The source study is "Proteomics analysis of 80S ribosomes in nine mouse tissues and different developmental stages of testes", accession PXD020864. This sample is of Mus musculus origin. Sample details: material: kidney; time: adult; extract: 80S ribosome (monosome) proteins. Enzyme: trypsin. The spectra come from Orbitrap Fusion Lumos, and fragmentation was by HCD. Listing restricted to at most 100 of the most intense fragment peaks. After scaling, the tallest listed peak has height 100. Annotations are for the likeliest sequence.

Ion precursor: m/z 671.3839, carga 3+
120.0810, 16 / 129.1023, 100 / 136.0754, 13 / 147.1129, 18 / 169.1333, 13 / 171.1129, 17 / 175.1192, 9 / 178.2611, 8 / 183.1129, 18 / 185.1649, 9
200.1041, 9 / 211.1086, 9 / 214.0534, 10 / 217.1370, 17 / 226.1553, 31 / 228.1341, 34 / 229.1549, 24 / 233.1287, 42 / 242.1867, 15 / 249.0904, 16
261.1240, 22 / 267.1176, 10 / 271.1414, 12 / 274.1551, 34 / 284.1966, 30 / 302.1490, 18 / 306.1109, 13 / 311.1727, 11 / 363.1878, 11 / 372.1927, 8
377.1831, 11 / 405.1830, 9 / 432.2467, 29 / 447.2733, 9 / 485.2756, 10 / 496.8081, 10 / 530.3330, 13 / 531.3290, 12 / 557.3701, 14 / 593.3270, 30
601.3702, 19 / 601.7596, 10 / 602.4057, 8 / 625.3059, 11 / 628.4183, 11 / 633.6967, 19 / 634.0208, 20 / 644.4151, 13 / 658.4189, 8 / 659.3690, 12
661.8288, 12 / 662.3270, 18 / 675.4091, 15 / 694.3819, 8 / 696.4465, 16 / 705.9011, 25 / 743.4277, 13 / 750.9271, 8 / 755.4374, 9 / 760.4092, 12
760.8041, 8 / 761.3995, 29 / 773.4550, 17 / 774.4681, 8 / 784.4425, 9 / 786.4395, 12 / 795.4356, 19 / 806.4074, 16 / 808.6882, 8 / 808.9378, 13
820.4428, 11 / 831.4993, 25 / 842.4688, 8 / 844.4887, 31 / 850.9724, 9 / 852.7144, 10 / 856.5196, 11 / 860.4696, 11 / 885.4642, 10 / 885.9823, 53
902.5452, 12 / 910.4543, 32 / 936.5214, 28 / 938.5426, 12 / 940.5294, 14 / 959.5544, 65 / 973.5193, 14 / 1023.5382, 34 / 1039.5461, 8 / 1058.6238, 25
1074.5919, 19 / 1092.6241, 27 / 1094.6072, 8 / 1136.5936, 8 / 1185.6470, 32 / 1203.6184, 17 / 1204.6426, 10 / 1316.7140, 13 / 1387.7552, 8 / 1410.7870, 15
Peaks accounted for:
mz,ion
129.1023,y1-18
885.9823,y16^2+
844.4887,y7
229.1549,y2-17
1074.5919,y9
633.6967,y17^3+
147.1129,y1
1203.6184,y10
773.4550,y6
696.4465,b7
242.1867,b2
973.5193,y8
644.4151,y5
1316.7140,y11
786.4395,y14^2+
531.3290,y4
755.4374,y6-18
1387.7552,y12
694.3819,y12^2+
750.9271,y13^2+
Peptide call: LKAQALAIETEAELERVK (prob. 99%)
Formula: C88H154N24O29
Calculated mass: 2011.1314 Da
Share of listed intensity explained: 25%
Backbone bonds with an ion: 14 of 17
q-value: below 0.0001
Species: Mus musculus
Precursor neutral mass: 2011.130 Da
Further peaks fit a co-eluting peptide: VAIVGAGVSGLASIK (2+), giving b2 171.1129, b3 284.1966, y7 675.4091, y9 831.4993, y11 959.5544, y12 1058.6238